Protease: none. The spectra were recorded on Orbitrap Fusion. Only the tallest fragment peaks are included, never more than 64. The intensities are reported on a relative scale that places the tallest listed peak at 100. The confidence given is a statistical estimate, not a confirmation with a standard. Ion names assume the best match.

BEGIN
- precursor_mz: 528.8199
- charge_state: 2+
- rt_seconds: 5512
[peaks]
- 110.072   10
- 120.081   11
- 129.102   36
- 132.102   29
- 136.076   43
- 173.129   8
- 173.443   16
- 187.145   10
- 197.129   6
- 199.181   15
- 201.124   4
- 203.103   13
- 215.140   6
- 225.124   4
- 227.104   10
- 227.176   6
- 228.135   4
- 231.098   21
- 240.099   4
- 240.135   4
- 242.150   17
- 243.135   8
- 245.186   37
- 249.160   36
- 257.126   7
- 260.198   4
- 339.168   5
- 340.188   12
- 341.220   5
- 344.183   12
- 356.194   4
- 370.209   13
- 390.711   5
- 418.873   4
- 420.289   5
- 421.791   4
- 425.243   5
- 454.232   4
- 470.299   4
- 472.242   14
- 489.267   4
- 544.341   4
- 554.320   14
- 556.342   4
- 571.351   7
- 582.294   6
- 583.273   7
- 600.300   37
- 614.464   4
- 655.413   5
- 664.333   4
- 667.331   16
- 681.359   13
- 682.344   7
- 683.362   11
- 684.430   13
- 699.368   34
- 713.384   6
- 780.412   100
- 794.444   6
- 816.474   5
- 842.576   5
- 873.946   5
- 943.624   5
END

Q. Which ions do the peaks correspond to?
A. 132.102 y1, 203.103 a2, 227.176 y2-H2O, 231.098 b2, 245.186 y2, 341.220 int QVI, 344.183 b3, 356.194 int QQV, 370.209 int LQQ, 454.232 b4-H2O, 472.242 b4, 582.294 b5-H2O, 583.273 b5-NH3, 600.300 b5, 681.359 b6-H2O, 682.344 b6-NH3, 699.368 b6, 794.444 b7-H2O

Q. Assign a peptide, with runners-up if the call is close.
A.
  TELQQVILI, probability 0.99

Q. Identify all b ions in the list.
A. b2, b3, b4, b5 and b6.

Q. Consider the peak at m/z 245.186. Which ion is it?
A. The annotation at m/z 245.186 is y2, which stands for the last 2 residues (LI), charge 1+.

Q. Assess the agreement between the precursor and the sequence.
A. That is an error of +2.4 ppm, since the calculated m/z is 528.8186.